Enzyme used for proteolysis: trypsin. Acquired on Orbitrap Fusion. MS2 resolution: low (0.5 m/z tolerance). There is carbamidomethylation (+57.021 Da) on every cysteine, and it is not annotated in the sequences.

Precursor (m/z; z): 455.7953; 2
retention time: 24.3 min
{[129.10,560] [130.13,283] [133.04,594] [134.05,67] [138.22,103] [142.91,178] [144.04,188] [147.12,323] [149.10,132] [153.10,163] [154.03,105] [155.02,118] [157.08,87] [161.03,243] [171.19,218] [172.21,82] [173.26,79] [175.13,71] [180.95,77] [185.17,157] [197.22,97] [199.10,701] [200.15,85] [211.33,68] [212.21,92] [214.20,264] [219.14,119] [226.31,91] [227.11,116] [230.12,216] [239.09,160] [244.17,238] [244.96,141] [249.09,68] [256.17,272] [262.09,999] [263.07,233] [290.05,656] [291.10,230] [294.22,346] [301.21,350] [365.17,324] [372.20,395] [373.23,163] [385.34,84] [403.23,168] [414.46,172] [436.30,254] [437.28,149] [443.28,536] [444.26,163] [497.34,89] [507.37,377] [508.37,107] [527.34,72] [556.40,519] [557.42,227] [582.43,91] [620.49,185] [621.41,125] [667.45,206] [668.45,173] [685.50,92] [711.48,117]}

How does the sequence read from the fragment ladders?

Precursor: m/z 455.7953; charge: 2+; neutral mass: 909.576 Da.

y ions read from the C-terminal end; the starting point is water plus a proton (19.018):
y1 147.12: +128.10 = K/Q
y2 244.17: +97.05 = P
y3 301.21: +57.04 = G
y? 556.40: +255.19 = a gap that may be R + V (this step gives no order)
Difference between MH+ and the last y ion: 354.18 = an unassigned stretch

Reading the b ions from the N-terminus, with a proton (1.007) as the start:
b2 256.17: +255.16 = a gap that may be R + V (this step gives no order)
b? 497.34: +241.17 = a gap that may be K/Q + L/I (this step gives no order)
b? 667.45: +170.11 = a gap that may be A + V, or G + L/I (this step gives no order)
MH+ - H2O - last b ion: 225.12 = a gap that may be K/Q + P (this step gives no order)

Joining the ladders at b 256.17 and y 556.40: 99.02 = V
Joining the ladders at b 497.34 and y 556.40: 142.15 = tentatively A + A
Joining the ladders at b 497.34 and y 301.21: 113.04 = L/I

So far the sequence reads [255.16]V[142.15]LGP(K/Q), with masses in place of the unread parts. L = Leu or Ile.

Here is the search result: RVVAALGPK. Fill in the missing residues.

255.16: RV, 255.170 by calculation
142.15: AA, 142.074 by calculation
The whole peptide comes to 909.576 Da, against 909.576 measured.

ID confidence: 0.99
Interpreted peaks:
129.10,a1
147.12,y1
227.11,y2-17
239.09,b2-17
244.17,y2
249.09,b5^2+
256.17,b2
301.21,y3
497.34,b5
556.40,y6
557.42,y6 isotope
667.45,b7